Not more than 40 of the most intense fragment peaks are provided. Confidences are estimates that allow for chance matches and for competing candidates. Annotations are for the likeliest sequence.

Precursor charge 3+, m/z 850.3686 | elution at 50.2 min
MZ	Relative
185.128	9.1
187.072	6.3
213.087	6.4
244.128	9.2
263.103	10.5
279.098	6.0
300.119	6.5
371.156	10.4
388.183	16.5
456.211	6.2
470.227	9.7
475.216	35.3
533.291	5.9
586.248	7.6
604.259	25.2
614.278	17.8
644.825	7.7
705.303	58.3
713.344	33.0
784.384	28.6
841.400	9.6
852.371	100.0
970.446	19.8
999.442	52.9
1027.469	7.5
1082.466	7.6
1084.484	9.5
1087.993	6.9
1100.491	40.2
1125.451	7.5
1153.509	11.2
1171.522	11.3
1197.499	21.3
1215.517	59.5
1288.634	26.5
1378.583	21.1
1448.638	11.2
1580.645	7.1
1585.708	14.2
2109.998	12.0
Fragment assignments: {"y_8": 852.371, "y_11": 1215.517, "y_7": 705.303, "y_9": 999.442, "y_10": 1100.491, "y_5": 475.216, "b_7": 713.344, "b_8": 784.384, "y_6": 604.259, "y_11-H2O": 1197.499, "y_12": 1378.583, "b_10": 970.446, "b_6": 614.278, "y_4": 388.183, "b_13": 1171.522, "y_23++": 1153.509, "y_4-NH3": 371.156, "int(PDSAV)": 470.227, "b_9": 841.400, "b_12": 1084.484, "b_2": 244.128, "y_6-H2O": 586.248, "y_10-H2O": 1082.466, "b_11": 1027.469, "int(PDS)": 300.119, "int(DP)": 213.087, "int(GE)": 187.072, "b_4": 456.211, "int(YD)": 279.098}
Likeliest peptide: KDPDSAVAGEGGSYDTFFTESSN(-17.03)GK
Reliability: likely

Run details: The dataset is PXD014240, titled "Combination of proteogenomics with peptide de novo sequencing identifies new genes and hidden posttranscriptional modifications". The analysed material came from Sordaria macrospora. Recorded for this sample: strain: R19027 (wild type); genotype: wild type; genome: PRJNA391581; material: mycelium; time: 7 days; medium: BMM liquid medium; method: trypsin digestion, pH 8. The peptides result from digestion with trypsin.